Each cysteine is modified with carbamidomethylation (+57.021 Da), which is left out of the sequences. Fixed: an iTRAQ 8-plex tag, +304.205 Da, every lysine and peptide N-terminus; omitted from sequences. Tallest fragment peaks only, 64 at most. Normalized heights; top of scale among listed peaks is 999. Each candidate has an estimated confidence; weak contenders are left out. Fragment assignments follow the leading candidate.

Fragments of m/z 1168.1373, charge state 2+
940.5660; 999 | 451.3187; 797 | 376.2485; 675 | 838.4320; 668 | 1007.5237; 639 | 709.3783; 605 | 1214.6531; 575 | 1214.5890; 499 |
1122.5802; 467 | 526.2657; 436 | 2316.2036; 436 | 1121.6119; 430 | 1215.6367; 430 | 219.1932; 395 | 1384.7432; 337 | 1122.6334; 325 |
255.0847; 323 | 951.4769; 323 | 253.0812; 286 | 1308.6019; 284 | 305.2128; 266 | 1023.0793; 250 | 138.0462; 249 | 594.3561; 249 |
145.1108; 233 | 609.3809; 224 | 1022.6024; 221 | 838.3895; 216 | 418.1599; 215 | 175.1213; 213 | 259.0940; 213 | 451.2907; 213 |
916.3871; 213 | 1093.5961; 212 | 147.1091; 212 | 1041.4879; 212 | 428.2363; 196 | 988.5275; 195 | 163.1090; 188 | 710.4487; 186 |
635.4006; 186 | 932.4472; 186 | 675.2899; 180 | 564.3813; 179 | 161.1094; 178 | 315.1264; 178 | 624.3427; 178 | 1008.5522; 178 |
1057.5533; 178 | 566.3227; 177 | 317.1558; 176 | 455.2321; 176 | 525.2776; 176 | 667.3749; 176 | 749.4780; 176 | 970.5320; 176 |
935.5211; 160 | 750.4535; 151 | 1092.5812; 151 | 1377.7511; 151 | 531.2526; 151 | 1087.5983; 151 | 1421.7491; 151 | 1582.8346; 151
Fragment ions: 305.21 = cleaved tag, 376.25 = b1, 451.32 = y1, 594.36 = b3, 609.38 = y3, 709.38 = b4, 710.45 = y4, 838.43 = b5, 970.53 = y6, 1121.61 = b8, 1214.65 = y8, 1384.74 = y10
Top candidate: AFADEIGIPFMETSAK
Conf.: 0.99
Alternatives: none
Monoisotopic mass: 2334.2391 Da | Precursor mass error: +9.0 ppm | Share of listed intensity explained: 28% | Backbone bonds with an ion: 10 of 15 | Measured neutral mass: 2334.260 Da

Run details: This sample is of Arachis hypogaea origin. Sample details: run type: fraction series; material: shell; extract: high-pH reversed-phase peptide fraction; itraq channels: mixed treatment conditions. The sample was digested using trypsin. Instrument used: TripleTOF 5600.